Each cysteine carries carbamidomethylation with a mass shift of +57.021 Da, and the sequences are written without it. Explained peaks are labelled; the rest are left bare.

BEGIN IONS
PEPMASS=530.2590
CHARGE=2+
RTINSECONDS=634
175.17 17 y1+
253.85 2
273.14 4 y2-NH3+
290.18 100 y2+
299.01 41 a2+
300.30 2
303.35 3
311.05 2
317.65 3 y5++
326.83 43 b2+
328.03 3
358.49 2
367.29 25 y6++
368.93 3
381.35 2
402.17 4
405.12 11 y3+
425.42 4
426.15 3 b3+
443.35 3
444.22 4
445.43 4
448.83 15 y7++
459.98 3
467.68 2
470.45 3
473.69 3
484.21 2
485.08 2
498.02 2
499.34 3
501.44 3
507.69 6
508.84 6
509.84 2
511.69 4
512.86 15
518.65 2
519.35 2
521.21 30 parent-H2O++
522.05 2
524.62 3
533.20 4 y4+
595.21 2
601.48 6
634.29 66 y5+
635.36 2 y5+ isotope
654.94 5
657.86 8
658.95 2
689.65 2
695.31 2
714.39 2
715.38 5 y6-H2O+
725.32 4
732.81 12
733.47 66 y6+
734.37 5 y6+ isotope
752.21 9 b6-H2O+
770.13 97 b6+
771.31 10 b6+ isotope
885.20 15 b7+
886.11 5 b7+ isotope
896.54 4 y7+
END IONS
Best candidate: YYVTKDDR (very strong)
Modified residues: none
Chemical formula: C47H70N12O16
Precursor error: +0.2 ppm
Share of listed intensity explained: 80%
Protein match: Glutamate synthase (NADH) large subunit (C8U37_10539, A0A2T5IMV9)
Measured neutral mass: 1058.503 Da
Residues whose order the peaks leave open: none

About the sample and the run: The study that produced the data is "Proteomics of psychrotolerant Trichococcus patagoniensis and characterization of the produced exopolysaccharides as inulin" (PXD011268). Source organism: Trichococcus patagoniensis. Sample conditions: strain: DSM 18806T; material: cells; treatment: growth at 30 °C; extract: French press lysate, in-gel tryptic digest; fraction: gel slice d. Protein digestion was performed with trypsin. Spectra were recorded on LTQ Orbitrap using CID fragmentation. Fragments were measured at unit resolution, so match them within 0.5 m/z.